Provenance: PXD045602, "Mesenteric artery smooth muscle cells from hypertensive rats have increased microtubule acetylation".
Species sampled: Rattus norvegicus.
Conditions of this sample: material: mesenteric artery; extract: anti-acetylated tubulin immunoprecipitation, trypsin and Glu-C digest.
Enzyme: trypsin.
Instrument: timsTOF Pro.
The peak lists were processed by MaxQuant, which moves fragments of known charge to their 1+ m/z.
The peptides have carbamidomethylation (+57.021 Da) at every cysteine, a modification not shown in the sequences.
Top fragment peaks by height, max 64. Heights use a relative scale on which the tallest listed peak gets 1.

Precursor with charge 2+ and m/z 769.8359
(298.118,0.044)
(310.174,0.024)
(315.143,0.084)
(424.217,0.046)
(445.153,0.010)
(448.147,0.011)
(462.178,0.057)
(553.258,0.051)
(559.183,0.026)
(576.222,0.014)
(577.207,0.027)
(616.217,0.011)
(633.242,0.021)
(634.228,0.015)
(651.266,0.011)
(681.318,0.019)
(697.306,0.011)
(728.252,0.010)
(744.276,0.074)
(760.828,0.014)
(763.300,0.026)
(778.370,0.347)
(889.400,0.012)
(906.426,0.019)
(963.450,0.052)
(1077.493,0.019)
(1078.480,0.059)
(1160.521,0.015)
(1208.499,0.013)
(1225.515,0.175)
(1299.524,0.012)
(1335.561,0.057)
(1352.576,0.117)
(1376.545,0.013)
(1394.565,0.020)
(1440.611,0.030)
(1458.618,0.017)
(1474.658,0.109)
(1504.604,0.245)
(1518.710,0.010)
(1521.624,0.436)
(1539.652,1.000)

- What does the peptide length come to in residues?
  It contains 12 residues.

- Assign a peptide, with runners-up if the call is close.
  #1 WQM(ox)NGQPQENYK | very high

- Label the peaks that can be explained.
  y2 310.17; y3 424.22; y4 553.26; y5 681.32; y6 778.37; y7 906.43; y8 963.45; y9 1077.49; y11 1352.58; b2 315.14; b3 462.18; b4 576.22; b5 633.24; y7-NH3 889.40; y10-CH4SO 1160.52; y11-NH3 1335.56; b2-NH3 298.12; b3-NH3 445.15; b5-NH3 616.22; b6-CH4SO 697.31; b6-NH3 744.28; precursor-H2O++ 760.83